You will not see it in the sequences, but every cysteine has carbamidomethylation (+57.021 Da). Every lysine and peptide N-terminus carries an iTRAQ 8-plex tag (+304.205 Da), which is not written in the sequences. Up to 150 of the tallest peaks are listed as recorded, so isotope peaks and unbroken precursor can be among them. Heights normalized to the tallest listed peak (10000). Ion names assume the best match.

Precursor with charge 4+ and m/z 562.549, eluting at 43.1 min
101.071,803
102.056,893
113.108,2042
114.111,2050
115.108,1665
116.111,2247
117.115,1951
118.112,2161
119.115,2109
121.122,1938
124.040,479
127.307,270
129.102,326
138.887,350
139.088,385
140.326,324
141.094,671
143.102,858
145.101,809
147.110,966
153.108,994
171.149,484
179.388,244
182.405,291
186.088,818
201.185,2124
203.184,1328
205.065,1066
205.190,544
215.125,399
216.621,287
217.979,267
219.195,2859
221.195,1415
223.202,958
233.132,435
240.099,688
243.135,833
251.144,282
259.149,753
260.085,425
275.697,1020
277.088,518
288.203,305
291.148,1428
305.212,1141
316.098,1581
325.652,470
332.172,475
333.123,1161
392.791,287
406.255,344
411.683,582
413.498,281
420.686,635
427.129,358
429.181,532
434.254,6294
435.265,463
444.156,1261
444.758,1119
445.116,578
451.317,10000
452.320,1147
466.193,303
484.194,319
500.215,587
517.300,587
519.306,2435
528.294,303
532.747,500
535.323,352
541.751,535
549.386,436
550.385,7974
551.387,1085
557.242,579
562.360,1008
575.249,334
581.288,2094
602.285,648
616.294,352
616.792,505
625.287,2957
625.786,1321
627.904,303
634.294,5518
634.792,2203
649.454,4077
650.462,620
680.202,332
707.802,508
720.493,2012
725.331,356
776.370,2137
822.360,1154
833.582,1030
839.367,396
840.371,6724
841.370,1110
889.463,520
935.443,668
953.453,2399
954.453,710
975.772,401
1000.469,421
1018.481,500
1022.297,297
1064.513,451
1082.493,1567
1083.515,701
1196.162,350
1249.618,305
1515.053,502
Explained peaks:
101.07 imm. Q
102.06 imm. E
113.11 tag reporter
114.11 tag reporter
115.11 tag reporter
116.11 tag reporter
117.12 tag reporter
118.11 tag reporter
119.12 tag reporter
121.12 tag reporter
186.09 internal-QG
205.07 internal-GM[Oxidation]
243.14 internal-LE
260.09 internal-SGD
275.70 y2++
305.21 tag ion
333.12 internal-QGM[Oxidation]
406.26 a1
434.25 b1
435.27 b1 iso1
451.32 y1
452.32 y1 iso1
550.39 y2
551.39 y2 iso1
581.29 b2
649.45 y3
650.46 y3 iso1
720.49 y4
776.37 b5-CH4SO
822.36 b5-H2O
833.58 y5
840.37 b5
841.37 b5 iso1
889.46 b6-CH4SO
935.44 b6-H2O
953.45 b6
954.45 b6 iso1
1082.49 b7
Assignment: EM[Oxidation]SGDLEQGM[Oxidation]LAVVK
Confidence: 0.99
Mods: oxidation on M2 and oxidation on M10; Calculated monoisotopic mass: 2246.1748 Da; Bond coverage: 10 of 14; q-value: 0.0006; Stretches of unproven order: S3-D5, Q8-M10

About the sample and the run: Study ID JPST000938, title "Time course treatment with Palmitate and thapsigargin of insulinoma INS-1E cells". The sample material stems from Rattus rattus. The sample: material: INS-1E insulinoma cells; strain: INS-1E. The digestion used trypsin. The instrument in this experiment was LTQ Orbitrap Velos; ions were fragmented by HCD.